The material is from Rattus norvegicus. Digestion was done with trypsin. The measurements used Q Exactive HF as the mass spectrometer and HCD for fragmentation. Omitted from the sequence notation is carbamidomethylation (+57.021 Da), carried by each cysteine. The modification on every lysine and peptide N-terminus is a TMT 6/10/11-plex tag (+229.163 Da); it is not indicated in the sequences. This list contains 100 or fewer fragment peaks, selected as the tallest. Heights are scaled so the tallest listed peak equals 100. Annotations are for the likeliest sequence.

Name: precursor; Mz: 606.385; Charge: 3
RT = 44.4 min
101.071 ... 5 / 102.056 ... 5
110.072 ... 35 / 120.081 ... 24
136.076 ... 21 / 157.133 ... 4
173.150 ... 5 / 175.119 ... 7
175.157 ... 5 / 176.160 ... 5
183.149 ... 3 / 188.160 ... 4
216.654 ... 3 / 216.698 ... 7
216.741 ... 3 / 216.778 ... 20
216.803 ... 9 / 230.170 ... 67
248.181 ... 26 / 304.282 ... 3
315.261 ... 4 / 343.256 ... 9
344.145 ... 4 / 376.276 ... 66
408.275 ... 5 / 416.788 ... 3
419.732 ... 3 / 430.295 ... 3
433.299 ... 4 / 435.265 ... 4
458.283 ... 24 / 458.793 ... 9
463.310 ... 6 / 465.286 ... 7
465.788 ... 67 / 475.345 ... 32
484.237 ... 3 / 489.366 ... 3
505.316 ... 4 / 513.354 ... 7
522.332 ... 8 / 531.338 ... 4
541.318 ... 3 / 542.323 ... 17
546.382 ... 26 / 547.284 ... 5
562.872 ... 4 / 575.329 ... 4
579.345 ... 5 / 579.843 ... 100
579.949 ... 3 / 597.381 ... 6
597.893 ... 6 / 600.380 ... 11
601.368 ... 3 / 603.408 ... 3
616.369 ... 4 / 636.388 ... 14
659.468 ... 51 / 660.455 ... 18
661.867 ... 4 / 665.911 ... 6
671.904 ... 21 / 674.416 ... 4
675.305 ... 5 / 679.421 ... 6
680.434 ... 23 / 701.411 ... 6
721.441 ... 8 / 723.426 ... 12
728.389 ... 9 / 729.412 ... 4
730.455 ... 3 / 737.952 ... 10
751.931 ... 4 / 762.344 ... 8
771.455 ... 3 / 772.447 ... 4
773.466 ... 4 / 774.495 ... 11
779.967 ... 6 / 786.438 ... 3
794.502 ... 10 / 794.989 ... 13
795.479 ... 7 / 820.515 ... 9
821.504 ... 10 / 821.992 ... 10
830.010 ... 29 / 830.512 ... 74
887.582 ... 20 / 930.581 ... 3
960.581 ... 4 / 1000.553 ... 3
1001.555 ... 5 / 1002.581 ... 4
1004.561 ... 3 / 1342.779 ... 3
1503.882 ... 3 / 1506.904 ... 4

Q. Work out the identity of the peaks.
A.
tag ion 230.170
a(1) 315.261
b(1) 343.256
int(DLD) 344.145
y(1) 376.276
b(3)^2 408.275
b(2) 458.283
b(4)^2 465.788
y(2) 475.345
b(5)^2 522.332
y(3) 546.382
b(6)^2 579.843
precursor-H2O^3 600.380
b(7)^2 636.388
y(4) 659.468
b(8)^2 671.904
y(8)^2 680.434
int(DKDL) 701.411
b(9)^2 721.441
y(9)^2 737.952
y(5) 774.495
y(6) 887.582
b(4) 930.581

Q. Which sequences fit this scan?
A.
1. LDKDLDLAVK | high

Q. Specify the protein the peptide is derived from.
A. Tetratricopeptide repeat protein 38 (Ttc38, D4ACL2), residues 128 to 137.

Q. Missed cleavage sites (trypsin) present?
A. 1, namely after K3.

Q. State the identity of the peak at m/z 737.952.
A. That's y(9)^2 at m/z 737.952, in other words the last 9 residues (DKDLDLAVK), charge 2+.

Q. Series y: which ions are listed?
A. y1, y2, y3, y4, y5, y6, y8 and y9.